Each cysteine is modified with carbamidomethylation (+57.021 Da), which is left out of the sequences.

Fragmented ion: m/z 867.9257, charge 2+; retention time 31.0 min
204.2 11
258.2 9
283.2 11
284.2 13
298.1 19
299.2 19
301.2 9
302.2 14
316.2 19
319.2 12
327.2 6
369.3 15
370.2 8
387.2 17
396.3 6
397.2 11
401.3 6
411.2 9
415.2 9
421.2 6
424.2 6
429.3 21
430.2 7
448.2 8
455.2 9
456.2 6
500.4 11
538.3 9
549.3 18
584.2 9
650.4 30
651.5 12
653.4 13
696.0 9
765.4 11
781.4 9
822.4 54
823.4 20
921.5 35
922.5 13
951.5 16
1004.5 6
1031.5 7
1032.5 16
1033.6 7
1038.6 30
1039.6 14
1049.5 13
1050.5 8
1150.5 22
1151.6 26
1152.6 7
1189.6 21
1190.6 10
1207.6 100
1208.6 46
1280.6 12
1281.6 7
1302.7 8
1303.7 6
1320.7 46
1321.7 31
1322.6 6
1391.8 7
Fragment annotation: 204.2 [y2] | 319.2 [y3] | 448.2 [y4] | 549.3 [y5] | 650.4 [y6] | 765.4 [y7] | 822.4 [y8] | 921.5 [y9] | 1049.5 [y10] | 1150.5 [y11] | 1207.6 [y12] | 1320.7 [y13] | 302.2 [b3] | 415.2 [b4] | 301.2 [y3-H2O] | 1031.5 [y10-H2O] | 1032.5 [y10-NH3] | 1189.6 [y12-H2O] | 1302.7 [y13-H2O] | 284.2 [b3-H2O] | 397.2 [b4-H2O] | 387.2 [a4] | 500.4 [a5] | 651.5 [y6 isotope] | 823.4 [y8 isotope] | 922.5 [y9 isotope] | 1033.6 [y10-NH3 isotope] | 1050.5 [y10 isotope] | 1208.6 [y12 isotope] | 1321.7 [y13 isotope]
Suggested sequence: VN[Deamidated]SILGTQVGDTTEDGK - fairly high / VNSILGTQVGDTTEDGK as its M+1 isotope - very low
Mods: deamidation on N2; Formula: C71H119N19O31; Calculated monoisotopic mass: 1733.8319 Da; Mass error: +2.8 ppm; Cleavages seen: 13 of 16; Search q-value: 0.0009; Order not shown by the fragments: V1-S3, G16-K17

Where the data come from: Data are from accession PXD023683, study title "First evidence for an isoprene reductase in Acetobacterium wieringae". Conditions of this sample: organism: enrichment culture (Acetobacterium wieringae and Comamonas sp.); material: cells; medium: H2/bicarbonate minimal medium; treatment: isoprene; time: 10 days. Enzyme: trypsin. Instrument = Orbitrap Fusion Lumos; fragmentation = HCD. Fragment m/z values are accurate only to about 0.5.